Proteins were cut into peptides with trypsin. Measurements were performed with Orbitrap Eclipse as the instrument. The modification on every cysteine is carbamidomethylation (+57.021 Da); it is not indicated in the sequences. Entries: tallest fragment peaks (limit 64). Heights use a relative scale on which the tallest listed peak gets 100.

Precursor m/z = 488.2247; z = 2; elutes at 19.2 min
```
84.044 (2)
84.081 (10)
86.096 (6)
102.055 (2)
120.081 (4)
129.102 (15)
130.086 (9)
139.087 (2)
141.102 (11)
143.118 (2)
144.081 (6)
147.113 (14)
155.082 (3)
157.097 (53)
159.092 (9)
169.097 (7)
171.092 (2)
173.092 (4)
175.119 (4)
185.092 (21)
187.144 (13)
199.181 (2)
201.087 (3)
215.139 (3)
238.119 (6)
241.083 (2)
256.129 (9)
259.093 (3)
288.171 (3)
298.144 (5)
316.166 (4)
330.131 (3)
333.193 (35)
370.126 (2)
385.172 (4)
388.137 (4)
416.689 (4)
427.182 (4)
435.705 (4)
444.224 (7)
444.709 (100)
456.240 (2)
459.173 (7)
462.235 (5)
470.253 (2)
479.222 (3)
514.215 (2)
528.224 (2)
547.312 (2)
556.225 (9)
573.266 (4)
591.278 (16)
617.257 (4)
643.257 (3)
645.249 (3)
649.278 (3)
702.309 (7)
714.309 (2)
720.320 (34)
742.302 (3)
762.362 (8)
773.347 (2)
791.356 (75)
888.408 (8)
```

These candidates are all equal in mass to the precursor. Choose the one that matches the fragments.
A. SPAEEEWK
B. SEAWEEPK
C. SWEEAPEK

Answer: A
Matched b and y ions per candidate: 13 for A, 3 for B and 3 for C.

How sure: very high, 99%
Assignments: 444.709 y7^2, 791.356 y6, 157.097 a2, 333.193 y2, 720.320 y5, 185.092 b2, 591.278 y4, 129.102 y1-H2O, 147.113 y1, 141.102 internal PA-CO, 84.081 K-NH3 immonium, 556.225 internal PAEEE, 256.129 b3, 130.086 y1-NH3, 159.092 W immonium, 888.408 y7, 702.309 y5-H2O, 444.224 y3-H2O, 169.097 internal PA, 459.173 internal AEEE, 238.119 b3-H2O, 462.235 y3, 173.092 internal AE-CO, 427.182 internal PAEE, 573.266 y4-H2O, 435.705 y7-H2O^2, 316.166 y2-NH3, 388.137 internal EEE, 385.172 b4, 201.087 internal AE, 259.093 internal EE, 643.257 b6, 479.222 p-H2O^2, 330.131 internal AEE, 742.302 internal PAEEEW, 241.083 internal EE-H2O, 514.215 b5, 773.347 y6-H2O, 84.044 E-H2O immonium, 370.126 internal EEE-H2O, 102.055 E immonium